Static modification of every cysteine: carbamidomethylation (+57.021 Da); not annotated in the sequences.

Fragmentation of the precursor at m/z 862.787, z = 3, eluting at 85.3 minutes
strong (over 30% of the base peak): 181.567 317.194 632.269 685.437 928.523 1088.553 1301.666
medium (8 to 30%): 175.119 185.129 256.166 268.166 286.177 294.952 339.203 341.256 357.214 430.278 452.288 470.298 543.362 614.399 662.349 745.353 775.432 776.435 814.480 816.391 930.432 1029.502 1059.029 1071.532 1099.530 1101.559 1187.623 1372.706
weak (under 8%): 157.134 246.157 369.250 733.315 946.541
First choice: LAALTPGFSGADIANVCNEAALIAAR
P(correct): 99%
Chemical formula: C112H184N32O36S
Backbone bonds with an ion: 18 of 25
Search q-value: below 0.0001
From protein: Mitochondrial inner membrane m-AAA protease component YTA12 (YTA12, P40341)
Precursor neutral mass: 2585.339 Da
Residues the ladder does not order: L1-A2, P6-D12
Annotation: 157.134 -> a2+, 175.119 -> y1+, 185.129 -> b2+, 246.157 -> y2+, 256.166 -> b3+, 268.166 -> internal ALT-H2O, 286.177 -> internal ALT, 317.194 -> y3+, 341.256 -> a4+, 357.214 -> internal AALT, 369.250 -> b4+, 430.278 -> y4+, 452.288 -> b5-H2O+, 470.298 -> b5+, 543.362 -> y5+, 614.399 -> y6+, 685.437 -> y7+, 814.480 -> y8+, 928.523 -> y9+, 1059.029 -> y21++, 1071.532 -> y10-NH3+, 1088.553 -> y10+, 1101.559 -> b12+, 1187.623 -> y11+, 1301.666 -> y12+, 1372.706 -> y13+

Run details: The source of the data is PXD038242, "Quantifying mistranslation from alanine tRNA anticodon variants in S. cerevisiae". The biological source of the sample is Saccharomyces cerevisiae. Sample conditions: material: cells; medium: medium lacking leucine and uracil. For digestion, trypsin was used. Mass spectrometer Orbitrap Eclipse, fragmentation HCD.